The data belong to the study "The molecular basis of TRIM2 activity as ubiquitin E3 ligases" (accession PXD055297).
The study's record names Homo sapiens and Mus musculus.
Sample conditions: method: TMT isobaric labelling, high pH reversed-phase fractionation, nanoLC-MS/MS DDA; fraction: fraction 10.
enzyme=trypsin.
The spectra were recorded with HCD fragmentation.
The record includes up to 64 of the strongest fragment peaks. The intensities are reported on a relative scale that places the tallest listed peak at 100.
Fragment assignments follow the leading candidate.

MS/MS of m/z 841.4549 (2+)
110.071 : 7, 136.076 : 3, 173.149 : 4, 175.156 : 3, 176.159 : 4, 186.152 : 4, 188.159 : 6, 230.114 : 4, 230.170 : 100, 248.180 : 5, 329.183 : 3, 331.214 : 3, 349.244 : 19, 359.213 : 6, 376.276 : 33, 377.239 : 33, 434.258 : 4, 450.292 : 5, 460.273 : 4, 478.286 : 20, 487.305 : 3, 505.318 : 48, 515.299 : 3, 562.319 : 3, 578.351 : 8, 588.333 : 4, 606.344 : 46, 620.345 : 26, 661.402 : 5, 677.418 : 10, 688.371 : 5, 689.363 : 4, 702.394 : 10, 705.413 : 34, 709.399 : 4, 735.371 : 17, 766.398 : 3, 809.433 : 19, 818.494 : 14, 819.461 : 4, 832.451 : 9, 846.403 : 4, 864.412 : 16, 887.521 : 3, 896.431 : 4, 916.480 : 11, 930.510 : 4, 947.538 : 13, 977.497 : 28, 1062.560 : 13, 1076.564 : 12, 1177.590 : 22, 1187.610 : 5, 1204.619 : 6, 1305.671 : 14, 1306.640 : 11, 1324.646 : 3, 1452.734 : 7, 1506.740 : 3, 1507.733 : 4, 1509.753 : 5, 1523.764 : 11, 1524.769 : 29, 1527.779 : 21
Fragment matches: internal TQ 230.114, tag ion 230.170, internal TQV 329.183, a_1 349.244, y_1 376.276, b_1 377.239, a_2 450.292, b_2-18 460.273, b_2 478.286, y_2-18 487.305, y_2 505.318, a_3 578.351, b_3-18 588.333, b_3 606.344, y_3 620.345, a_4 677.418, b_4 705.413, y_4 735.371, b_5 818.494, prec-18(2+) 832.451, y_5-18 846.403, y_5 864.412, b_6-17 930.510, b_6 947.538, y_6 977.497, b_7 1062.560, y_7 1076.564, b_8 1177.590, y_8 1204.619, y_9 1305.671, b_9 1306.640
Best hit: [+229.1629]-FTQVLEDDEK[+229.1629] [high]
Precursor error: -1.4 ppm | Bond coverage: 9 of 9 | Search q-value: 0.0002 | Order not shown by the fragments: none